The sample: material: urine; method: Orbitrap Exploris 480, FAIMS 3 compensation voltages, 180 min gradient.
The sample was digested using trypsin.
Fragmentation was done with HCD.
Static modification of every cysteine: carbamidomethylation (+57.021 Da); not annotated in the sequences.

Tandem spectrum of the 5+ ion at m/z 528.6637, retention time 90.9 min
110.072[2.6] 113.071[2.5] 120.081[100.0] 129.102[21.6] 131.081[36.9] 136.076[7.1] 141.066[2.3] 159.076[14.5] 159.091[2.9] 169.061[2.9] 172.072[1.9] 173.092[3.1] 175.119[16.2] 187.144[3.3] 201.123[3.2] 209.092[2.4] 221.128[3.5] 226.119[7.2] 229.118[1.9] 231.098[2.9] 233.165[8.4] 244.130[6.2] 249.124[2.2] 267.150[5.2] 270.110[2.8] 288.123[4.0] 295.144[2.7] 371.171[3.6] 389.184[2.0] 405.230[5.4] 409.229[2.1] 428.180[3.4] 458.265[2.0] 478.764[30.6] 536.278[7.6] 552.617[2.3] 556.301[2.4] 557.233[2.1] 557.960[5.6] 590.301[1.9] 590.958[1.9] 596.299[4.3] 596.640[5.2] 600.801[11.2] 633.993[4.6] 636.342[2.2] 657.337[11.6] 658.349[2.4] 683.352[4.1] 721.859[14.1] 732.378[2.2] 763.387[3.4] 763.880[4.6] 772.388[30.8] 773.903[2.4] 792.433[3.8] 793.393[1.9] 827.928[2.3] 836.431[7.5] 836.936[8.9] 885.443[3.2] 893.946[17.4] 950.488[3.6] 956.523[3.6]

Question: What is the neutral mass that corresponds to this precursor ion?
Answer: Taking the proton mass 1.00728 off the m/z and then multiplying by 5 gives 2638.282 Da.

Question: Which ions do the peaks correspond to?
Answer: imm. H 110.072 | imm. F 120.081 | a(2) 131.081 | b(2)-H2O 141.066 | b(2) 159.076 | y(1) 175.119 | int. IN[Deamidated]-CO 201.123 | int. TF-CO 221.128 | int. IN[Deamidated] 229.118 | int. TE 231.098 | int. N[Deamidated]K 244.130 | int. TF 249.124 | int. FF-CO 267.150 | b(3)-H2O 270.110 | b(3) 288.123 | int. FF 295.144 | y(6) 2+ 405.230 | y(3) 409.229 | b(5)-H2O 428.180 | y(7) 2+ 478.764 | y(8) 2+ 536.278 | y(4) 556.301 | y(13) 3+ 557.960 | y(14) 3+ 596.299 | y(9) 2+ 600.801 | y(15) 3+ 633.993 | y(10) 2+ 657.337 | y(11) 2+ 721.859 | y(12)-H2O 2+ 763.387 | y(12)-NH3 2+ 763.880 | y(12) 2+ 772.388 | y(6)-NH3 792.433 | y(13)-NH3 2+ 827.928 | y(13) 2+ 836.431 | y(13) 2+ 13C 836.936 | y(14)-NH3 2+ 885.443 | y(14) 2+ 893.946 | y(15) 2+ 950.488 | y(7) 956.523

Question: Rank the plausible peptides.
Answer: SAEGTFFIN[Deamidated]KTEIEDFPRFPHR
Reliability: 98%

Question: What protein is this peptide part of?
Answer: Beta-hexosaminidase subunit alpha (HEXA, P06865), residues 149 to 170.

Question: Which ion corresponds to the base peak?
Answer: The ion imm. F accounts for m/z 120.081: the immonium ion of phenylalanine.

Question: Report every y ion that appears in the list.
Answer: y1, y3, y4, y6, y7, y8, y9, y10, y11, y12, y13, y14 and y15.

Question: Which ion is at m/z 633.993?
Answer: m/z 633.993 is due to y(15) 3+, that is, the last 15 residues (INKTEIEDFPRFPHR), charge 3+.